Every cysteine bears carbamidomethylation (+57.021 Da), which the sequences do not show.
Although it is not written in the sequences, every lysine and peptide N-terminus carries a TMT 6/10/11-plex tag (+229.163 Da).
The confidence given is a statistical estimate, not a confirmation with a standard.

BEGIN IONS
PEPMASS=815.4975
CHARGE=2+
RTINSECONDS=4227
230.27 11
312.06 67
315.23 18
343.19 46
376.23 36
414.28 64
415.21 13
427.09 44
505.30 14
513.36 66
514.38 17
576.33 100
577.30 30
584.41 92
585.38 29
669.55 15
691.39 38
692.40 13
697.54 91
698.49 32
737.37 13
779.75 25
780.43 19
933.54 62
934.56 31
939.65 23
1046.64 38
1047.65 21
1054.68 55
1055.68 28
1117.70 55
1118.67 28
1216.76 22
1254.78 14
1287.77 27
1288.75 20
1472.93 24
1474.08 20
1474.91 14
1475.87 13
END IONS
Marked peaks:
376.23 y1 +K
505.30 y2 +E
576.33 y3 +A
691.39 y4 +D
933.54 y6 +IE
1046.64 y7 +I
1117.70 y8 +A
1216.76 y9 +V
1287.77 y10 +A
343.19 b1 +L
414.28 b2 +A
513.36 b3 +V
584.41 b4 +A
697.54 b5 +I
939.65 b7 +IE
1054.68 b8 +D
1254.78 b10 +AE
315.23 a1
669.55 a5
415.21 b2 13C
514.38 b3 13C
577.30 y3 13C
585.38 b4 13C
692.40 y4 13C
698.49 b5 13C
934.56 y6 13C
1047.65 y7 13C
1055.68 b8 13C
1118.67 y8 13C
1288.75 y10 13C
Best hit: LAVAIIEDAEK
Confidence in the match: very strong, 99%
Mods: only the fixed ones
Precursor mass error: +3.1 ppm
Bond coverage: 9 of 10
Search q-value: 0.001
Source protein: Tryptophan synthase beta chain-like PALP domain-containing protein (PECAL_2P12200, A0A8J2WTY2)
Position in protein: 119-129
Species: Pelagomonas calceolata
Observed mass: 1628.980 Da
Order not fixed by the main ion series: I6-E7

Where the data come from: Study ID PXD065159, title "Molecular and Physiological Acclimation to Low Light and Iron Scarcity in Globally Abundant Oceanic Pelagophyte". Sample source (organism): Pelagomonas calceolata. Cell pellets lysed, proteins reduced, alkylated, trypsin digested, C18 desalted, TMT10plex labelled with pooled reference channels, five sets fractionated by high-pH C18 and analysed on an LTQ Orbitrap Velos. Sample details: strain: CCMP1756; material: cells; medium: Aquil synthetic seawater; mixed conditions: iron replete, deplete and resupply at high and low light, day and night, plus pooled reference; fraction: 10. Proteins were proteolysed with trypsin. Fragmentation was carried out by CID, with LTQ Orbitrap Velos as the instrument. Fragment tolerance: 0.5 m/z.